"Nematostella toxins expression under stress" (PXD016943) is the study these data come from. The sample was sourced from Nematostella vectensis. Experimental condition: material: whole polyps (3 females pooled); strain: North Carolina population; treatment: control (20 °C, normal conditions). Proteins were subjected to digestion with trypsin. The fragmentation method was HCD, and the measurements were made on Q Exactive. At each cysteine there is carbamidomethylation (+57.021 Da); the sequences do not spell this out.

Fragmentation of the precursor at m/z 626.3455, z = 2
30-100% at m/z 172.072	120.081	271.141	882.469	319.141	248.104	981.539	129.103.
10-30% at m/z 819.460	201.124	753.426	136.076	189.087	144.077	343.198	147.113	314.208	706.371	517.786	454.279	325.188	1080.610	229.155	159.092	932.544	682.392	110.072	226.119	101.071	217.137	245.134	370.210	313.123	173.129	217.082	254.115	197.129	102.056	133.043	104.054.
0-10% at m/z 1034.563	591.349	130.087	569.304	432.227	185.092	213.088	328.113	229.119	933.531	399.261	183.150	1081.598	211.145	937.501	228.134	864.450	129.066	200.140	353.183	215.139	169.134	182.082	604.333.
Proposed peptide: (carb)-QVVEAIDGHIK
Match confidence: 0.85
PTMs: carbamylation on the N-terminus
Molecular formula: C54H90N16O18
Monoisotopic mass: 1250.6619 Da
Share of listed intensity explained: 42%
Cleavages seen: 8 of 10
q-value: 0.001
Order not shown by the fragments: G8-I10
Annotation: y1 at 147.113, y4 at 454.279, y5 at 569.304, y6 at 682.392, y7 at 753.426, y8 at 882.469, y9 at 981.539, y10 at 1080.610, b1 at 172.072, b2 at 271.141, b3 at 370.210, y1-H2O at 129.103, y1-NH3 at 130.087, b2-NH3 at 254.115, b3-NH3 at 353.183, a1 at 144.077, imm. Q at 101.071, imm. E at 102.056, imm. H at 110.072